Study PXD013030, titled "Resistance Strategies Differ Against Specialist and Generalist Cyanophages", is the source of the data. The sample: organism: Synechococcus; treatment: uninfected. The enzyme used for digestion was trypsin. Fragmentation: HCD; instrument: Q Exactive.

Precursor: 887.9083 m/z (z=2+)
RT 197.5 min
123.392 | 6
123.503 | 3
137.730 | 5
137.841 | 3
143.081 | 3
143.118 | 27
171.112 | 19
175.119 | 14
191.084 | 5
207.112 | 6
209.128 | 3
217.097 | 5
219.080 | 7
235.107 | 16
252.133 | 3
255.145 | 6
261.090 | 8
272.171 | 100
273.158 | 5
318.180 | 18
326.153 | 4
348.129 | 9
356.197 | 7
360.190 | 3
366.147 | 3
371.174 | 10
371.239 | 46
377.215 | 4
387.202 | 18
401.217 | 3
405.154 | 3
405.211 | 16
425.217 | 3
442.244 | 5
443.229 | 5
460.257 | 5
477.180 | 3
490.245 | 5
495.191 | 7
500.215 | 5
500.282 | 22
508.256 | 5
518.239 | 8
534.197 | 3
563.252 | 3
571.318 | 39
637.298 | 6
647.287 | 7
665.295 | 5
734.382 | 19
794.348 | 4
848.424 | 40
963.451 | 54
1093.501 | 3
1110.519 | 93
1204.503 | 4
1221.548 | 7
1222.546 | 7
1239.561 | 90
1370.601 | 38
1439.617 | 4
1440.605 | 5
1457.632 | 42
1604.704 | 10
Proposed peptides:
  GIFSMEFDNYAEVPR (near certain, 99%)
Theoretical neutral mass: 1773.8032 Da
Error: -0.7 ppm
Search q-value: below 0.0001
Precursor neutral mass: 1773.802 Da
Order not shown by the fragments: G1-I2
Peak labels:
* 143.118 = a2
* 171.112 = b2
* 175.119 = y1
* 191.084 = int. SM-CO
* 207.112 = int. FS-CO
* 217.097 = int. FS-H2O
* 219.080 = int. SM
* 235.107 = int. FS
* 255.145 = y2-NH3
* 261.090 = int. ME
* 272.171 = y2
* 318.180 = b3
* 366.147 = int. FSM
* 371.239 = y3
* 377.215 = a4
* 387.202 = b4-H2O
* 405.211 = b4
* 495.191 = int. FSME
* 500.282 = y4
* 518.239 = b5-H2O
* 571.318 = y5
* 637.298 = a6
* 647.287 = b6-H2O
* 665.295 = b6
* 734.382 = y6
* 794.348 = b7-H2O
* 848.424 = y7
* 963.451 = y8
* 1093.501 = y9-NH3
* 1110.519 = y9
* 1204.503 = b10
* 1221.548 = y10-H2O
* 1222.546 = y10-NH3
* 1239.561 = y10
* 1370.601 = y11
* 1439.617 = y12-H2O
* 1440.605 = y12-NH3
* 1457.632 = y12
* 1604.704 = y13